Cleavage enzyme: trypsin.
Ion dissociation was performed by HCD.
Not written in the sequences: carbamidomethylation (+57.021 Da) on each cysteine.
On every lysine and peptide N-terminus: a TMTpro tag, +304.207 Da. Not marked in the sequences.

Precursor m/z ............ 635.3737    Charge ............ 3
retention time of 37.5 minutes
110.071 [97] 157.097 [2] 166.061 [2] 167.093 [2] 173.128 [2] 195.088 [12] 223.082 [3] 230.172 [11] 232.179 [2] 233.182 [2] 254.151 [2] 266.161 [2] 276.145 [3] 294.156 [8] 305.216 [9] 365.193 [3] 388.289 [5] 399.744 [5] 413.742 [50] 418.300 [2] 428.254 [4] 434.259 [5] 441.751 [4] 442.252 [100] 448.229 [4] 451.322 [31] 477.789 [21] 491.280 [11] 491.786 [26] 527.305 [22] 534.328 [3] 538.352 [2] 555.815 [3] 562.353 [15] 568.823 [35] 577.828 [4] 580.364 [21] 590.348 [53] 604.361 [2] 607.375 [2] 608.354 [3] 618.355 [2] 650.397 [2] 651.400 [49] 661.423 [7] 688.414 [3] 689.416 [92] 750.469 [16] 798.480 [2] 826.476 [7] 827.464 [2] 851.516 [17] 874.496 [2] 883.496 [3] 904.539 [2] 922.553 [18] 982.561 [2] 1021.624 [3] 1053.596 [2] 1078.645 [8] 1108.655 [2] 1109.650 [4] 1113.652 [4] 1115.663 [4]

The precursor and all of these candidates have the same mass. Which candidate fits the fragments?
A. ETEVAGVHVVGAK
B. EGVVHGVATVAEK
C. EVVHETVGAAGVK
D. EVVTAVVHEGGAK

Chosen: B (EGVVHGVATVAEK). The matched b and y ions number 2 for A, 22 for B, 2 for C and 2 for D.

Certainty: 99%
Marked peaks:
110.071 → imm(H)
157.097 → internal GV
167.093 → internal HG-CO
195.088 → internal HG
294.156 → internal VHG
305.216 → tag ion
365.193 → internal HGVA
413.742 → b5²⁺
434.259 → b1
442.252 → b6²⁺
451.322 → y1
491.280 → b2
491.786 → b7²⁺
527.305 → b8²⁺
562.353 → a3
568.823 → b9-H2O²⁺
577.828 → b9²⁺
580.364 → y2
590.348 → b3
608.354 → y9²⁺
618.355 → b10-H2O²⁺
651.400 → y3
661.423 → a4
689.416 → b4
750.469 → y4
798.480 → a5
826.476 → b5
851.516 → y5
883.496 → b6
904.539 → y6-H2O
922.553 → y6
982.561 → b7
1021.624 → y7
1053.596 → b8
1078.645 → y8